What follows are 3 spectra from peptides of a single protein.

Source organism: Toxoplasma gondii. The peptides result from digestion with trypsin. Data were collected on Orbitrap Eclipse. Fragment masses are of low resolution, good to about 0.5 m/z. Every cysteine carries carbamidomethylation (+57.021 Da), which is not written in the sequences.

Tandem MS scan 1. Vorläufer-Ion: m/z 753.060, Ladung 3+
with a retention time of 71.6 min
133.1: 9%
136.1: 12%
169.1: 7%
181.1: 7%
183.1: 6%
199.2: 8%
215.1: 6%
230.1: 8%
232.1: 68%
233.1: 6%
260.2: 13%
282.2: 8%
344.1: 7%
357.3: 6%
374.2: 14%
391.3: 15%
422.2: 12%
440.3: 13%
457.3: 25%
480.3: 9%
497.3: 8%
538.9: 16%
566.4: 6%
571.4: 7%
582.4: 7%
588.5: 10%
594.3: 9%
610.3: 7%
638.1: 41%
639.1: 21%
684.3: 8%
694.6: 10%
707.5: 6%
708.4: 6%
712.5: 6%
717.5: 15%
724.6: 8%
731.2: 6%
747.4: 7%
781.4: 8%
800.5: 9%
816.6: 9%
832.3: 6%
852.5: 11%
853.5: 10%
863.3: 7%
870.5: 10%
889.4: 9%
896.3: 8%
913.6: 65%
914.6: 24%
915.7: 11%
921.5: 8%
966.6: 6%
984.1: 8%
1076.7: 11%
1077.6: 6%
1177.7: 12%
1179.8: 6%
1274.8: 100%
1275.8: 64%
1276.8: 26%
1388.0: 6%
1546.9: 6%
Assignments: y2 = 232.1, y5 = 588.5, y6 = 717.5, y7 = 816.6, y8 = 913.6, y9 = 1076.7, y9 2+ = 538.9, y10 = 1177.7, y11 = 1274.8, y11 2+ = 638.1, y12 2+ = 694.6, b2 = 260.2, b3 = 374.2, b9 = 870.5, y2-NH3 = 215.1, b8-H2O = 781.4, b9-H2O = 852.5, b10-NH3 = 966.6, a1 = 133.1, y4-H2O or y8 2+ = 457.3, precursor-H2O 3+ = 747.4, immonium Y = 136.1, y8 13C = 914.6, y9 13C = 1077.6, y11 13C = 1275.8
Ranked matches:
1. CVNGPALSAIPTYPVEIKDGR, firm, 99%

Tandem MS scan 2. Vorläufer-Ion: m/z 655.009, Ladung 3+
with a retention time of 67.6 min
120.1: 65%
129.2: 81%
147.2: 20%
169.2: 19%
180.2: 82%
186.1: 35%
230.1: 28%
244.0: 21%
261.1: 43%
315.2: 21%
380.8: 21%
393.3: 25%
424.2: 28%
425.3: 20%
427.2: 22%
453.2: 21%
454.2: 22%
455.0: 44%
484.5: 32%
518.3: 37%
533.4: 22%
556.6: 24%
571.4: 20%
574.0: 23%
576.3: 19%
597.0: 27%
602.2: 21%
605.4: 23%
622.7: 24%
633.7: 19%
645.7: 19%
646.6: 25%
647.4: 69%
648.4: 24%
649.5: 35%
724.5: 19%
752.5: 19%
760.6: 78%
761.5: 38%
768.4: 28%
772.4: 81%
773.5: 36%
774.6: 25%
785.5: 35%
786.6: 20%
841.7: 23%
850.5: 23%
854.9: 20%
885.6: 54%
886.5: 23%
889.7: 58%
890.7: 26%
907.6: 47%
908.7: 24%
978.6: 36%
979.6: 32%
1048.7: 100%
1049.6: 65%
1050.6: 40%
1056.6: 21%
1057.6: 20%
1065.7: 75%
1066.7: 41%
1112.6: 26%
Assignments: y1 = 147.2, y4 = 518.3, y5 = 647.4, y6 = 760.6, y6 2+ = 380.8, y7 = 907.6, y8 = 978.6, y9 = 1065.7, y9 2+ = 533.4, y15 2+ = 889.7, b2 = 186.1, b7 = 785.5, b7 2+ = 393.3, b10 = 1056.6, y1-H2O = 129.2, b2-NH3 = 169.2, b7-NH3 = 768.4, b9-H2O 2+ = 484.5, immonium F = 120.1, y5 13C = 648.4, y6 13C = 761.5, b7 13C = 786.6, y7 13C = 908.7, y9 13C = 1066.7
Ranked matches:
1. GKNDLQELSAFLEENKK, firm, 98%

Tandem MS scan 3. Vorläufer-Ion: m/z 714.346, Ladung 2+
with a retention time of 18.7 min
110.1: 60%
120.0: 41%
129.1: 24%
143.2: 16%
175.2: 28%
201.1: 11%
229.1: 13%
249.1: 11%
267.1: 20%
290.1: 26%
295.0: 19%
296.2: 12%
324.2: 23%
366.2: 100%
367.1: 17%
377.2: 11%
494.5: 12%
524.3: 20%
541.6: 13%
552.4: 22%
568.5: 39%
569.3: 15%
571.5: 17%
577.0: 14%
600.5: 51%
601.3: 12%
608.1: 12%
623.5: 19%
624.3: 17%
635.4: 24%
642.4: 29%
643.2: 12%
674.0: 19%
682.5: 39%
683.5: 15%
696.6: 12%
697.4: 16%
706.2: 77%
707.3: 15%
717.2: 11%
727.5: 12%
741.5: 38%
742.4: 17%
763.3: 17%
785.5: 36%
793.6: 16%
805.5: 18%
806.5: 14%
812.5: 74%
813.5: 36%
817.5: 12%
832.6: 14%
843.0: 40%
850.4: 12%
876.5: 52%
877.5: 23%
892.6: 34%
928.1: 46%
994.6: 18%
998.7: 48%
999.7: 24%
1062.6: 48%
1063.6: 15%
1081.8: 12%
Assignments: y1 = 175.2, y5 = 635.4, y7 = 805.5, y8 = 876.5, y9 = 1062.6, y10 2+ = 600.5, b2 = 229.1, b3 = 366.2, b4 = 552.4, b5 = 623.5, b7 = 793.6, a2 = 201.1, a4 = 524.3, immonium H = 110.1, b3 13C = 367.1, y8 13C = 877.5, y9 13C = 1063.6
Ranked matches:
1. VEHWAVAM(+15.99)QQGR, firm, 99%

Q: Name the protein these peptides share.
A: Pyridine nucleotide-disulfide oxidoreductase domain-containing protein (TGME49_207620, A0A125YZL8).

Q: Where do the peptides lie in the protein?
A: CVNGPALSAIPTYPVEIKDGR (187-207), GKNDLQELSAFLEENKK (361-377), VEHWAVAMQQGR (534-545).

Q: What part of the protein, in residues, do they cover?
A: Together they cover 50 out of 664 residues (8%).